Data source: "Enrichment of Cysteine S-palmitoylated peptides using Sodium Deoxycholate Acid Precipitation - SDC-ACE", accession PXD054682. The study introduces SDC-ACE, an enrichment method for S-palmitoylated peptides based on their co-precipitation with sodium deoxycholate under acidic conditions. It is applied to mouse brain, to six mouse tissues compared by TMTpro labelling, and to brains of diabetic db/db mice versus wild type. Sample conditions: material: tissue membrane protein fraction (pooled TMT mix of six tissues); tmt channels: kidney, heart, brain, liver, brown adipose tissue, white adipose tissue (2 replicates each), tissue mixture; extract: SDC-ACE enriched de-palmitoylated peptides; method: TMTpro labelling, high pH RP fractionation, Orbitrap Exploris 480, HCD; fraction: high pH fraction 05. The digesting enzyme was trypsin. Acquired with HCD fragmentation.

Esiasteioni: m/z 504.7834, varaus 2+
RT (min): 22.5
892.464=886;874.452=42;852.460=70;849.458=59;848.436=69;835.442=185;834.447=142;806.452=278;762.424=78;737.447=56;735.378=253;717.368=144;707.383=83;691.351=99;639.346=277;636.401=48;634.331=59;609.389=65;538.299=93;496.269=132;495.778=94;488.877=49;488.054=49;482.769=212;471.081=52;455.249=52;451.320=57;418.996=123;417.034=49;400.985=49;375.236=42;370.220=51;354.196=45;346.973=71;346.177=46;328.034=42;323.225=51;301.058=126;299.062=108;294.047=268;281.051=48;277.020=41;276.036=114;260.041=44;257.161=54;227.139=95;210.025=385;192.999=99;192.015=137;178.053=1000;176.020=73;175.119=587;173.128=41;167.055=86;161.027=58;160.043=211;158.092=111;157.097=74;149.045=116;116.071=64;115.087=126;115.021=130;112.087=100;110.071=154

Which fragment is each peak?
175.119 [y1 +R], 375.236 [y3 +TV], 538.299 [y4 +Y], 639.346 [y5 +T], 455.249 [y8(2+) +GGR], 157.097 [b2 +VG], 370.220 [b4 +GR], 634.331 [b6 +TY], 735.378 [b7 +T], 834.447 [b8 +V], 158.092 [y1-NH3], 257.161 [y2-NH3], 835.442 [y7-NH3], 892.464 [y8-NH3], 717.368 [b7-H2O], 707.383 [a7], 806.452 [a8], 495.778 [precursor-H2O(2+)], 496.269 [precursor-NH3(2+)], 112.087 [imm(R-NH3)]

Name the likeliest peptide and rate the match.
VGGRTYTVR
Chance of being right: 99%

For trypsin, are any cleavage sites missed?
1 (after R4).

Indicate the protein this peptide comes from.
Amine oxidase [flavin-containing] A (Maoa, Q64133, Mus musculus), residues 48 to 56.